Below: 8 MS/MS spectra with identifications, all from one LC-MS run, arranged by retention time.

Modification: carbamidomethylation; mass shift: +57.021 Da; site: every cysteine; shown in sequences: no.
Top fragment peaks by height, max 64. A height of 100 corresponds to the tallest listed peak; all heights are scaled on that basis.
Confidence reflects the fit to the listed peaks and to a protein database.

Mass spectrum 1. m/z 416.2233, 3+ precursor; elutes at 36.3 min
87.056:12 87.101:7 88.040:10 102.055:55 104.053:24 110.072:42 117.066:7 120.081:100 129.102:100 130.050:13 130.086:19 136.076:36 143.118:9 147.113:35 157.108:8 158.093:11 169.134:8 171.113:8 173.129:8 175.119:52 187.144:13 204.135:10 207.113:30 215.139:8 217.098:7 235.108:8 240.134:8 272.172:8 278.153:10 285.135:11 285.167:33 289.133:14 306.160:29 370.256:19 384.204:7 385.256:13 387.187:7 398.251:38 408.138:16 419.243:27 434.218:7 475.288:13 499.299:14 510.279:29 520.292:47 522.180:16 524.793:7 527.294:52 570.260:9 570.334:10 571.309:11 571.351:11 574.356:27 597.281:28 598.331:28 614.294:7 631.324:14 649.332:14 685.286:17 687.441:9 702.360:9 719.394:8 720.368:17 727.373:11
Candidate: RQLEAETLMR
ID confidence: very strong
Monoisotopic mass: 1245.6500 Da; Intensity explained: 40%; Bonds covered: 8 of 9; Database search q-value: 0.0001; Species: Dicentrarchus labrax
Peak assignments: y1 175.119 | y2 306.160 | y3 419.243 | y4 520.292 | y5 649.332 | y6 720.368 | b2 285.167 | b3 398.251 | b4 527.294 | b5 598.331 | b6 727.373 | y1-H2O 157.108 | y1-NH3 158.093 | y2-NH3 289.133 | y5-H2O 631.324 | y6-H2O 702.360 | a3 370.256 | a4 499.299 | a5 570.334 | immonium E 102.055 | immonium M 104.053

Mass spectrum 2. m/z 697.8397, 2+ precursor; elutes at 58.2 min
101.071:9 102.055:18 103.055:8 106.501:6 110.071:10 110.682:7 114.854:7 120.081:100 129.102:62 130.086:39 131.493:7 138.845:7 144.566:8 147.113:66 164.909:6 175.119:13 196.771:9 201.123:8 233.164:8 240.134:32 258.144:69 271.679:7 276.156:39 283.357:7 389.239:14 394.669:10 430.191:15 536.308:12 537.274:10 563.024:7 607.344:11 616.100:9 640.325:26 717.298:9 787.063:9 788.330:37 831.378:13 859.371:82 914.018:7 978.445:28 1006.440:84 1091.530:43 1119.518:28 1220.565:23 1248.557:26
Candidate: DRQEGMAAFIEK
ID confidence: very strong
Monoisotopic mass: 1393.6660 Da; Intensity explained: 82%; Bonds covered: 7 of 11; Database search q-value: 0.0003; Species: Dicentrarchus labrax
Peak assignments: y1 147.113 | y2 276.156 | y3 389.239 | y4 536.308 | y5 607.344 | y11(2+) 640.325 | b6 717.298 | b7 788.330 | b7(2+) 394.669 | b8 859.371 | b8(2+) 430.191 | b9 1006.440 | b10 1119.518 | b11 1248.557 | y1-H2O 129.102 | y1-NH3 130.086 | y2-H2O 258.144 | a8 831.378 | a9 978.445 | a10 1091.530 | a11 1220.565 | immonium Q 101.071 | immonium E 102.055 | immonium F 120.081

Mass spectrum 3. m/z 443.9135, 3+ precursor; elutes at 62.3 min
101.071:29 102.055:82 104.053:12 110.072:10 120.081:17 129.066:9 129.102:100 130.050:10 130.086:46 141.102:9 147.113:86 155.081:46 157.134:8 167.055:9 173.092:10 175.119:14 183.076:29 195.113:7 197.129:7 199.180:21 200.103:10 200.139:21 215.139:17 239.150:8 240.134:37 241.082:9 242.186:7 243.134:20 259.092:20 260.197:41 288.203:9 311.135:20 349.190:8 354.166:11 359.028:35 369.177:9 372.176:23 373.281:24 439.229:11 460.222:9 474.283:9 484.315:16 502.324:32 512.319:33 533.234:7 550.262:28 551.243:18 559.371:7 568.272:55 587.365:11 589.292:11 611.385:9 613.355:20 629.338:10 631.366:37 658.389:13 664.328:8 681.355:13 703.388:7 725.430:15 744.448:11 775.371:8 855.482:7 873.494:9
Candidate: EAQKELEELIK
ID confidence: very strong
Monoisotopic mass: 1328.7187 Da; Intensity explained: 61%; Bonds covered: 7 of 10; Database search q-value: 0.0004; Species: Dicentrarchus labrax
Peak assignments: y1 147.113 | y2 260.197 | y3 373.281 | y4 502.324 | y5 631.366 | y6 744.448 | y7 873.494 | y1-H2O 129.102 | y1-NH3 130.086 | y2-H2O 242.186 | y4-H2O 484.315 | y5-H2O 613.355 | y7-H2O 855.482 | b2-H2O 183.076 | b3-H2O 311.135 | b4-H2O 439.229 | b5-H2O 568.272 | b6-H2O 681.355 | a1 102.055 | a2 173.092 | AQ internal 200.103 | EL-CO internal 215.139 | EE-H2O internal 241.082 | EL internal 243.134 | EE internal 259.092 | ELE-H2O internal 354.166 | ELE internal 372.176 | immonium Q 101.071

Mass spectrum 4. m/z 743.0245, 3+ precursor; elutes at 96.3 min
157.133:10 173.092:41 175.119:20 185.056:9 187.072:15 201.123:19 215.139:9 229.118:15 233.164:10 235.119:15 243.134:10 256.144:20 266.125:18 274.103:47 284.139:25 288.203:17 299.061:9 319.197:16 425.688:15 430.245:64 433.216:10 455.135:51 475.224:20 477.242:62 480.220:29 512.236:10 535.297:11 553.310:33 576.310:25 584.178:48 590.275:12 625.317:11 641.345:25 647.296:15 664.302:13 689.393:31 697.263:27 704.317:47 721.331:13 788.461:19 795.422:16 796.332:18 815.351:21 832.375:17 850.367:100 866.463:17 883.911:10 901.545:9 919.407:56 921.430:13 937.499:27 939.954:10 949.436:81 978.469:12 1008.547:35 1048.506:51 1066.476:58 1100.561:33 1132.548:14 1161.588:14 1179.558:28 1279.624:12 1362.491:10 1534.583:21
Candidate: HQVDPSGEVVLFSQGGCPWK
ID confidence: very strong
Monoisotopic mass: 2226.0528 Da; Intensity explained: 51%; Bonds covered: 14 of 19; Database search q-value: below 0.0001; Species: Dicentrarchus labrax
Peak assignments: y3 430.245 | y4 590.275 | y5 647.296 | y6 704.317 | y7 832.375 | y8 919.407 | y9 1066.476 | y10 1179.558 | b2 266.125 | b4 480.220 | b6 664.302 | b7 721.331 | b8 850.367 | b8(2+) 425.688 | b9 949.436 | b9(2+) 475.224 | b10 1048.506 | b11 1161.588 | y7-NH3 815.351 | GE internal 187.072 | EV-CO internal 201.123 | EV internal 229.118 | PW-CO internal 256.144 | SGE internal 274.103 | PW internal 284.139

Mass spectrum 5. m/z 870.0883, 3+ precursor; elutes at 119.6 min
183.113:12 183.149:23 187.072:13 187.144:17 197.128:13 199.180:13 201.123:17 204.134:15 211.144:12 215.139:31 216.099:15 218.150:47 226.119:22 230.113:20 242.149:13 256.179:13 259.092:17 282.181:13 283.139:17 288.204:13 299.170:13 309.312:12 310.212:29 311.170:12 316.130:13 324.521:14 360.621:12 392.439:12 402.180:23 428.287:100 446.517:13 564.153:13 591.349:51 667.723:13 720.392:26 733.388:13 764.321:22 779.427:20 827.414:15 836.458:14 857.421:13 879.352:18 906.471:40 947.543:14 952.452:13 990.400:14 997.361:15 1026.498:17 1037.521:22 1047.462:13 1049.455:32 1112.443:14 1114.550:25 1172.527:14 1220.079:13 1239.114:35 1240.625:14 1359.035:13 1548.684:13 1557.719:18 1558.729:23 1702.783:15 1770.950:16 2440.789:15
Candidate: VATQCLQLHGGWGYMWEYPIAK
ID confidence: strong
Alternatives: VTAQCLQLHGGWGYMWEYPIAK, very weak
The peaks leave doubt about the order of one residue pair.
Monoisotopic mass: 2607.2403 Da; Intensity explained: 32%; Bonds covered: 7 of 21; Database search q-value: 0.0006; Species: Dicentrarchus labrax
Peak assignments under the best match: y2 218.150 | y4 428.287 | y5 591.349 | y6 720.392 | y7 906.471 | y8 1037.521 | y13 1557.719 | b15 1702.783 | y2-NH3 201.123 | PIA internal 282.181 | QCL internal 402.180 | y13 M+1 1558.729

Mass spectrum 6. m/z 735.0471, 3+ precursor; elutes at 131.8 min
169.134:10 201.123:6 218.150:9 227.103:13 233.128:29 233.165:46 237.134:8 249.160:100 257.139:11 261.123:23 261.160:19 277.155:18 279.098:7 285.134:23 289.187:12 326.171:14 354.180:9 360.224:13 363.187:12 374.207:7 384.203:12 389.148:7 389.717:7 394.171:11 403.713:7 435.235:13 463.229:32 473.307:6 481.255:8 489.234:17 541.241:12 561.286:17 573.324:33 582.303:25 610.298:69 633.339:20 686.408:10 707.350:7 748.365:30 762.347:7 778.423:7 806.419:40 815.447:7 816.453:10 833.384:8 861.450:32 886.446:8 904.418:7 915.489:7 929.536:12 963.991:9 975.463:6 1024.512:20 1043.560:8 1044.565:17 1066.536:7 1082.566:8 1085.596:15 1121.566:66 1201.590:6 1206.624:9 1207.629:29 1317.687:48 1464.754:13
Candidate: LYPEVHFPVPYLDCLAAAK
ID confidence: very strong
Monoisotopic mass: 2202.1183 Da; Intensity explained: 54%; Bonds covered: 13 of 18; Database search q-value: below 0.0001; Species: Dicentrarchus labrax
Peak assignments: y2 218.150 | y3 289.187 | y4 360.224 | y5 473.307 | y6 633.339 | y7 748.365 | y8 861.450 | y9 1024.512 | y10 1121.566 | y10(2+) 561.286 | y12 1317.687 | y13 1464.754 | y17(2+) 963.991 | b2 277.155 | b3 374.207 | b7 886.446 | b9 1082.566 | y2-NH3 201.123 | a2 249.160 | PEV internal 326.171 | VHF internal 384.203 | LDC internal 389.148 | PEVH internal 463.229 | VHFP internal 481.255 | YPEV internal 489.234 | PEVHF internal 610.298 | PEVHFP internal 707.350 | PYLDCL internal 762.347
Likely co-fragmented peptide: FLYDLELPITDK (2+, m/z 733.89): b2 261.160 | y3 363.187 | y5 573.324 | y6 686.408 | y7 815.447 | y9 1043.560 | y10 1206.624

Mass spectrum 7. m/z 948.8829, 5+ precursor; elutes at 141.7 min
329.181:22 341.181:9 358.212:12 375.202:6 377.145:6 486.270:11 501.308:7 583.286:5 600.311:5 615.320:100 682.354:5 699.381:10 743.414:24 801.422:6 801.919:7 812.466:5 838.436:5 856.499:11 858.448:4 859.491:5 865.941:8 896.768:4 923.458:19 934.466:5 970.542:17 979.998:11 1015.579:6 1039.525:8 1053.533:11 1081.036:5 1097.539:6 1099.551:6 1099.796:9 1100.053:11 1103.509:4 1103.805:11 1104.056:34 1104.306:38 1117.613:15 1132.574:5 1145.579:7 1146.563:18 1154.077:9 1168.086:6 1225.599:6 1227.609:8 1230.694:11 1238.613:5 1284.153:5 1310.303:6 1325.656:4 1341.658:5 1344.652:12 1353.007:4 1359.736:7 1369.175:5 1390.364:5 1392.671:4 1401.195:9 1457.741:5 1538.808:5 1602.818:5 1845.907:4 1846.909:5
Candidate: TNIPFLQNVLSNHQFLHSTVDTQFIDENQELFNLKPTQNR
ID confidence: strong
Monoisotopic mass: 4739.3732 Da; Intensity explained: 53%; Bonds covered: 18 of 39; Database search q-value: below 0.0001; Species: Dicentrarchus labrax
Peak assignments: y5 615.320 | y6 743.414 | y7 856.499 | y8 970.542 | y9 1117.613 | y10 1230.694 | y11 1359.736 | y13(2+) 801.422 | y14(2+) 865.941 | y15 1845.907 | y15(2+) 923.458 | y16(2+) 979.998 | y17(2+) 1053.533 | y19(2+) 1168.086 | y20(2+) 1225.599 | y22(2+) 1325.656 | y23(2+) 1369.175 | y31(3+) 1238.613 | b3 329.181 | IPF internal 358.212 | LFN internal 375.202 | PFLQ internal 486.270 | PFLQN internal 600.311 | PFLQNV internal 699.381 | y13(2+) M+1 801.919 | y15 M+1 1846.909

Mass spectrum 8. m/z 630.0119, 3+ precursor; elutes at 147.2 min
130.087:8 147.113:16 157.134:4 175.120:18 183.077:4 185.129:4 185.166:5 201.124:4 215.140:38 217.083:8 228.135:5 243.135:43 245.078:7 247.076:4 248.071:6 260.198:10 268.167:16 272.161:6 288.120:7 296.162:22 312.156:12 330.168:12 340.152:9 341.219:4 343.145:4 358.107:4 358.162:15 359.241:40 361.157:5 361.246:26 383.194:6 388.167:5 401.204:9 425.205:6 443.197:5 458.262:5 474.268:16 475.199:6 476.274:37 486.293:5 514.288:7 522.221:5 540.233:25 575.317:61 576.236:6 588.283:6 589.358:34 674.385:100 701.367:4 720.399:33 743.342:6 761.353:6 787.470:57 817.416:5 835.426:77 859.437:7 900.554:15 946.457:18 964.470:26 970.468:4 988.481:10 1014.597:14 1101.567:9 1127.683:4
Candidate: LESALSCLNLLVTDALR
ID confidence: very strong
Monoisotopic mass: 1887.0135 Da; Intensity explained: 56%; Bonds covered: 13 of 16; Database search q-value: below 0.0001; Species: Dicentrarchus labrax
Peak assignments: y1 175.120 | y3 359.241 | y4 474.268 | y5 575.317 | y6 674.385 | y7 787.470 | y8 900.554 | y9 1014.597 | y10 1127.683 | b2 243.135 | b3 330.168 | b4 401.204 | b5 514.288 | b7 761.353 | b9 988.481 | b10 1101.567 | b3-H2O 312.156 | b4-H2O 383.194 | b7-H2O 743.342 | b9-H2O 970.468 | a2 215.140 | a5 486.293 | AL-CO internal 157.134 | AL internal 185.129 | LS internal 201.124 | ES internal 217.083 | LN internal 228.135 | SC internal 248.071 | SAL internal 272.161 | ESA internal 288.120 | LNL internal 341.219 | LSC-H2O internal 343.145 | LSC internal 361.157 | CLN internal 388.167 | SCLN internal 475.199

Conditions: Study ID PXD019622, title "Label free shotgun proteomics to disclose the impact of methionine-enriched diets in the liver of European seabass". Species: Dicentrarchus labrax. Sample conditions: material: liver; time: 85 days of feeding. Protease: trypsin. The mass spectrometer used for acquisition was Q Exactive.